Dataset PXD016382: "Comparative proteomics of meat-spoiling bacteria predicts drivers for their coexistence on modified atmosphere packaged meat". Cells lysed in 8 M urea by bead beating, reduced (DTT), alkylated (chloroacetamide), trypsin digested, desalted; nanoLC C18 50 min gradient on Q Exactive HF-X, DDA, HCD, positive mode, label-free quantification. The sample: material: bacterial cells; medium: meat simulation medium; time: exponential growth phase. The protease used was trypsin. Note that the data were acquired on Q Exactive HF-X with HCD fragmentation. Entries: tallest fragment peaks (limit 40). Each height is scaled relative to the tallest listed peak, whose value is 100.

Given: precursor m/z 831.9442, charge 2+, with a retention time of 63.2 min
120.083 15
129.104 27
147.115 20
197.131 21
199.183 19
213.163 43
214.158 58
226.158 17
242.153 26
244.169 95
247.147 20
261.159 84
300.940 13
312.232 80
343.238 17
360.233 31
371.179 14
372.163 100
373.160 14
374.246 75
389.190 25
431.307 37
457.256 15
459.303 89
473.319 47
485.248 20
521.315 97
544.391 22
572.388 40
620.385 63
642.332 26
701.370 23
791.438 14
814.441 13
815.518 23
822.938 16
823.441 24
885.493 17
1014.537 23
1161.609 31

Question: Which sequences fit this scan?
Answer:
  QIM[Oxidation]IFEALGWDVPK [confident]

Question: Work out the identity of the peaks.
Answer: 372.163 (b3-17); 244.169 (y2); 214.158 (a2); 1161.609 (y10); 129.104 (y1-18); 242.153 (b2); 389.190 (b3); 823.441 (parent-18^2 iso1); 1014.537 (y9); 701.370 (y6); 147.115 (y1); 485.248 (b4-17); 343.238 (y3); 226.158 (y2-18); 885.493 (y8); 822.938 (parent-18^2); 120.083 (imm. F); 371.179 (b3-18)

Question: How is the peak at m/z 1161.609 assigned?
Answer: The ion y10 gives the peak at m/z 1161.609; it corresponds to the last 10 residues (FEALGWDVPK), charge 1+.

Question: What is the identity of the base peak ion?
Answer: m/z 372.163 = b3-17; the first 3 residues (QIM), charge 1+ after loss of ammonia.

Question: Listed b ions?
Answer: b2 and b3.

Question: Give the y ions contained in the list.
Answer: y1, y2, y3, y6, y8, y9 and y10.